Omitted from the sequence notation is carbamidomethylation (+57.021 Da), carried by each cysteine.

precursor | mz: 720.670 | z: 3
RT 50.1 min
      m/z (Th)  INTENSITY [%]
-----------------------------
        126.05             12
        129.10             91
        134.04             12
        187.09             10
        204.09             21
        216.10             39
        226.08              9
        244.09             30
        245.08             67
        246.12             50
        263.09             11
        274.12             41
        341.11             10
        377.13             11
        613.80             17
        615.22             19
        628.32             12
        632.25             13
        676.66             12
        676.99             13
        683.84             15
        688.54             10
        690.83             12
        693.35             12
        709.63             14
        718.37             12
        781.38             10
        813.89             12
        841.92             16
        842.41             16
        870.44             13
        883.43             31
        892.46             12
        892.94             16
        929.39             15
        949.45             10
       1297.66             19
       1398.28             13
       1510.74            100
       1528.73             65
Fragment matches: 134.04: y1, 216.10: SQ internal, 244.09: QD internal, 245.08: y2-H2O, 246.12: a2, 263.09: y2, 274.12: b2, 377.13: y3, 613.80: b10++, 615.22: y6-NH3, 632.25: y6, 683.84: b12-H2O++, 841.92: b16++, 870.44: b7, 883.43: b17-H2O++, 949.45: b18++, 1297.66: b11, 1510.74: b14-H2O, 1528.73: b14
Proposed peptide: SWKPRSQLQDASSGPGTNED
Est. probability: 90%
Runners-up: none in contention
Mods: none | Explained intensity: 63% | Backbone bonds with an ion: 9 of 19 | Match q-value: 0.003 | Source protein: Gastrin (Gast, P48757) | Residues: 22-41 | Residues whose order the peaks leave open: S1-W2, K3-Q7, L8-D10, S12-G14, P15-G16

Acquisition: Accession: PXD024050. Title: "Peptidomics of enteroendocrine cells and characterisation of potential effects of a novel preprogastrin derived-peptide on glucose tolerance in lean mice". The sample is from Mus musculus. Digestion protocol: none (no protease). The mass spectrometer used for acquisition was Q Exactive.